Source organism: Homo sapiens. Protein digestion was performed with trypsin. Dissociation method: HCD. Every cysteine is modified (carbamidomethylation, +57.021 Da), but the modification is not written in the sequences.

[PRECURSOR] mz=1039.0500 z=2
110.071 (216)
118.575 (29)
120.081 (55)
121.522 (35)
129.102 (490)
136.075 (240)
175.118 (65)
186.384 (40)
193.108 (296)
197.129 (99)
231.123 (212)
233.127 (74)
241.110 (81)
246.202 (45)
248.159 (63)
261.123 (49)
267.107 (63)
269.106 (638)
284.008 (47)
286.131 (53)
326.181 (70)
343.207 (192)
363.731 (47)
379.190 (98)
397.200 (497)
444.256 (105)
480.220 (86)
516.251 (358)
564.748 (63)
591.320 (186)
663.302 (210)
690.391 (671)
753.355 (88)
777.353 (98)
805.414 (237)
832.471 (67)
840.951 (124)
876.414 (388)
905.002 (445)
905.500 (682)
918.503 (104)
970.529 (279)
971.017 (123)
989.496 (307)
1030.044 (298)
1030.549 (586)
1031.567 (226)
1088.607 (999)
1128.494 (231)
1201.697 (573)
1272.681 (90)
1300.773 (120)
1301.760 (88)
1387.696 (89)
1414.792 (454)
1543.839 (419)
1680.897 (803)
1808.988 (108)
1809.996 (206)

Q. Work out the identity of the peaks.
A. 175.118 is y1, 343.207 is y3, 444.256 is y4, 591.320 is y5, 690.391 is y6, 805.414 is y7, 918.503 is y8, 1088.607 is y10, 1201.697 is y11, 1300.773 is y12, 1414.792 is y13, 1543.839 is y14, 1680.897 is y15, 840.951 is y15++, 1808.988 is y16, 905.002 is y16++, 970.529 is y17++, 269.106 is b2, 397.200 is b3, 663.302 is b5, 777.353 is b6, 876.414 is b7, 989.496 is b8, 1272.681 is b11, 1387.696 is b12, 326.181 is y3-NH3, 379.190 is b3-H2O, 516.251 is b4-H2O, 241.110 is a2, 1030.044 is parent-H2O++, 1030.549 is parent-NH3++, 267.107 is int HE, 480.220 is int HENV, 110.071 is immonium H, 120.081 is immonium F, 905.500 is y16++ M+1, 1809.996 is y16 M+1

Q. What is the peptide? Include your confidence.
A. HMKHENVIGLLDVFTPAR [secure]

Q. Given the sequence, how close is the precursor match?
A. The error is -4.1 ppm, given a calculated m/z of 1039.0542.

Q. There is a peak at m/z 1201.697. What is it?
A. Peak at m/z 1201.697, assigned y11: the last 11 residues (IGLLDVFTPAR), charge 1+.